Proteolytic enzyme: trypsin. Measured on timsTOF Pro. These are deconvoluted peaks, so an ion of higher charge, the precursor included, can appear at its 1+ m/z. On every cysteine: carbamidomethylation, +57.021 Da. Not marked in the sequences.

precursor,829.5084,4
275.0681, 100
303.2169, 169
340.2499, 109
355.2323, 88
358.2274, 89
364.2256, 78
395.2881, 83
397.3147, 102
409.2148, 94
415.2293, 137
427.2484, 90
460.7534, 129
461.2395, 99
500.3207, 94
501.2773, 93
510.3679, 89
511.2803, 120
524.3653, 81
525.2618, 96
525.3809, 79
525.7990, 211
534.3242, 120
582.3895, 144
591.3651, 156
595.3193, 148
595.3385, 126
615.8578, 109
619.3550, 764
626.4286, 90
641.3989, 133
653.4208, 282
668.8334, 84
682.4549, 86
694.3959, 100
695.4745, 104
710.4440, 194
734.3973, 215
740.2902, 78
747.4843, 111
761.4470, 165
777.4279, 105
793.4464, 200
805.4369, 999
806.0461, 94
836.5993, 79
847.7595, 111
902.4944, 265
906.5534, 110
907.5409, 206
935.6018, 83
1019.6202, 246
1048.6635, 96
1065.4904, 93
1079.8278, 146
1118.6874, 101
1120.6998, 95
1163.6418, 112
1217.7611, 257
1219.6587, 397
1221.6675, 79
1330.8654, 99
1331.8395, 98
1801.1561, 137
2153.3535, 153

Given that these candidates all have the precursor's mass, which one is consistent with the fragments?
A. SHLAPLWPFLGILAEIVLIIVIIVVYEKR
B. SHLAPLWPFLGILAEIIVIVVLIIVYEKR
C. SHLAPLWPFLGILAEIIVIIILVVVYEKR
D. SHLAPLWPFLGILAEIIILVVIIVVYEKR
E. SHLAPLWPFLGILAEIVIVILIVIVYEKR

Answer: D (SHLAPLWPFLGILAEIIILVVIIVVYEKR). Count of matched b and y ions: 15 for A, 11 for B, 13 for C, 17 for D and 13 for E.

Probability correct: 0.99
Interpreted peaks: y2 = 303.22, internal-GILA = 355.23, b4 = 409.21, y3-NH3 = 415.23, a6 = 591.37, y4 = 595.32, b6 = 619.36, internal-PFLGIL = 641.40, y5 = 694.40, y6 = 793.45, b7 = 805.44, b8 = 902.49, y7 = 906.55, y16++ = 935.60, y8 = 1019.62, y18++ = 1048.66, y9 = 1118.69, y10 = 1217.76, b11 = 1219.66, y11 = 1330.87, y19 = 2153.35